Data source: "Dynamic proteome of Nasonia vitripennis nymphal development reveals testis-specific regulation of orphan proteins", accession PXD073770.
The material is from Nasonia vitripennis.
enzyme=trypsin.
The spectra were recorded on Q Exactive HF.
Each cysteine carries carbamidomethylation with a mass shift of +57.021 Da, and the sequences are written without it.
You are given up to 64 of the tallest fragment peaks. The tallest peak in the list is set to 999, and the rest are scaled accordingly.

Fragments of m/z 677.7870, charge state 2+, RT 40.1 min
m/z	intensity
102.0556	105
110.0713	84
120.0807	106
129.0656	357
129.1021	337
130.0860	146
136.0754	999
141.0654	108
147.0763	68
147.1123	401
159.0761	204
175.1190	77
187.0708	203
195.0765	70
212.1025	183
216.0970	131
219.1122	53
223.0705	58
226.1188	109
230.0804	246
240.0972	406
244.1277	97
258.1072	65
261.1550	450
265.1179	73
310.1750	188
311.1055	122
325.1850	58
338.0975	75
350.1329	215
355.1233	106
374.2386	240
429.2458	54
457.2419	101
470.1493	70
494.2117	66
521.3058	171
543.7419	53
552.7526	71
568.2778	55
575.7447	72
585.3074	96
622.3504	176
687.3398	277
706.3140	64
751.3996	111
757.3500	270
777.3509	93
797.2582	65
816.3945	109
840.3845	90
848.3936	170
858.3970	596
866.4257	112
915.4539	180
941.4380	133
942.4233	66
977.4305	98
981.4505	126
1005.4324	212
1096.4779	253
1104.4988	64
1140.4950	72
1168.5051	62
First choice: GEYM[Oxidation]TGDQFYK, 0.99
Modifications: oxidation on M4
Mass error: +3.5 ppm
Intensity explained: 46%
Neutral mass: 1353.559 Da
Order taken from the database: G1-E2, G6-D7
Peak assignments:
ion	m/z
Imm-E	102.06
Imm-F	120.08
y1-H2O	129.10
y1-NH3	130.09
Imm-Y	136.08
y1	147.11
a2	159.08
b2	187.07
y2	310.18
b3	350.13
y3	457.24
y8-H2O^2	494.21
y4-NH3	568.28
y9-H2O^2	575.74
y4	585.31
y6	757.35
y7-H2O	840.38
y7	858.40
y8-CH4SO	941.44
y8	1005.43
y9-CH4SO	1104.50
y9	1168.51